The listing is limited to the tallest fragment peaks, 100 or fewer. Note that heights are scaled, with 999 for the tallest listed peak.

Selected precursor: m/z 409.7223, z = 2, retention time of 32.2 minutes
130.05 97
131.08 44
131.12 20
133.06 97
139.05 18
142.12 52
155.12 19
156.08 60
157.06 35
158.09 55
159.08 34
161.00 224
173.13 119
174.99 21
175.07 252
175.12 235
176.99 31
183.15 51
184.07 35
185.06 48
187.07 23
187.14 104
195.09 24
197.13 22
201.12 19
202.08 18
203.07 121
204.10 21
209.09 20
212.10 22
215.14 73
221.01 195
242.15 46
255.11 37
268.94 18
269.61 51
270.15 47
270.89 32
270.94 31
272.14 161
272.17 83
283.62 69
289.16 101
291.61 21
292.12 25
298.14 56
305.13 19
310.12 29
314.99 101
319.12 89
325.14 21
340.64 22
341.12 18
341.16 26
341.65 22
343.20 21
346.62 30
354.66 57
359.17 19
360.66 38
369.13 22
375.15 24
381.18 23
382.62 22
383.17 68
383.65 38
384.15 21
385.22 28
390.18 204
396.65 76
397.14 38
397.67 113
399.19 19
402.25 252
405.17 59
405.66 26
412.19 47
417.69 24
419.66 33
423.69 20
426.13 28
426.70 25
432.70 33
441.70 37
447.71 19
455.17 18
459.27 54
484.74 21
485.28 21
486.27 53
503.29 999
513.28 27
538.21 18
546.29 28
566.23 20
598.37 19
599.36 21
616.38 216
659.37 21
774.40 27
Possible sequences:
#1 DSITLNR, probability 0.98
Mods: none
Explained intensity: 47%
Bond coverage: 5 of 6
Protein match: 3-hydroxyacyl-CoA dehydrogenase (GCM10007049_11080, A0A918PRJ7)
Residues: 679-685
Neutral mass: 817.430 Da
Order not fixed by the main ion series: D1-S2
Peak labels: 158.09 is y1-NH3, 173.13 is int SI-CO, 175.07 is a2, 175.12 is y1, 185.06 is b2-H2O, 187.14 is int IT-CO, 197.13 is int IT-H2O, 201.12 is int SI, 203.07 is b2, 215.14 is int IT, 272.14 is y2-NH3, 289.16 is y2, 298.14 is b3-H2O, 343.20 is y6-H2O++, 385.22 is y3-NH3, 399.19 is b4-H2O, 402.25 is y3, 485.28 is y4-H2O, 486.27 is y4-NH3, 503.29 is y4, 598.37 is y5-H2O, 616.38 is y5

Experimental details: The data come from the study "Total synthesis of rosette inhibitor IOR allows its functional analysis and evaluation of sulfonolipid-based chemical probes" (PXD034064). Proteolytic enzyme: trypsin.